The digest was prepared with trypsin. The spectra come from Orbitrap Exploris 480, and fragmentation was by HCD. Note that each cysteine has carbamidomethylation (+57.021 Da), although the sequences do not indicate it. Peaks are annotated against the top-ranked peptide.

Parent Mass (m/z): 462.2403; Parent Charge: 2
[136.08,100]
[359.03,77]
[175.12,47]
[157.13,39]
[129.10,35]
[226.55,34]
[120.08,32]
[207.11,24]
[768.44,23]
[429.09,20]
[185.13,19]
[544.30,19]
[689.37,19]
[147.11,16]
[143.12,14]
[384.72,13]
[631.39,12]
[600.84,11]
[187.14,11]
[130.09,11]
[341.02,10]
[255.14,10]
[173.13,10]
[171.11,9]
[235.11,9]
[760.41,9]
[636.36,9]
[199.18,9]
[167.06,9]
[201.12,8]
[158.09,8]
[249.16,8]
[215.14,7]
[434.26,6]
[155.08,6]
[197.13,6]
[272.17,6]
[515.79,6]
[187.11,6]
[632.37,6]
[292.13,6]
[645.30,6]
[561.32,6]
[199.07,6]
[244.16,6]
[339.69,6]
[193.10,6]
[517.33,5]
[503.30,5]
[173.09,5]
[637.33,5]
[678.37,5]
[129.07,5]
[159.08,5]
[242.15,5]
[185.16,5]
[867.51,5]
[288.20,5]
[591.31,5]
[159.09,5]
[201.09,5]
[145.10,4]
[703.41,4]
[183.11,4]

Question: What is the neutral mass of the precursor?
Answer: First m/z − 1.00728, then × 2: 922.466 Da.

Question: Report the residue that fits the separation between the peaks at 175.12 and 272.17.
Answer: The spacing of 97.05 matches proline (P), whose residue mass is 97.05.

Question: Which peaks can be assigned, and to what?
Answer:
- 120.08: immonium F
- 136.08: immonium Y
- 158.09: y1-NH3
- 175.12: y1
- 207.11: a2
- 235.11: b2
- 255.14: y2-NH3
- 272.17: y2
- 292.13: b3
- 561.32: y5
- 689.37: y7
- 760.41: y8

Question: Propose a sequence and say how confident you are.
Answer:
* YAGAAAFPR (almost certain, 99%)

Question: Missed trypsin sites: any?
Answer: No, none.

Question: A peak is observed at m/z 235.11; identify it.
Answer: m/z 235.11 is b2: the first 2 residues (YA), charge 1+.

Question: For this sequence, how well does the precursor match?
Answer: That is an error of -0.1 ppm, since the calculated m/z is 462.2403.

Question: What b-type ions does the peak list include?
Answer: b2 and b3.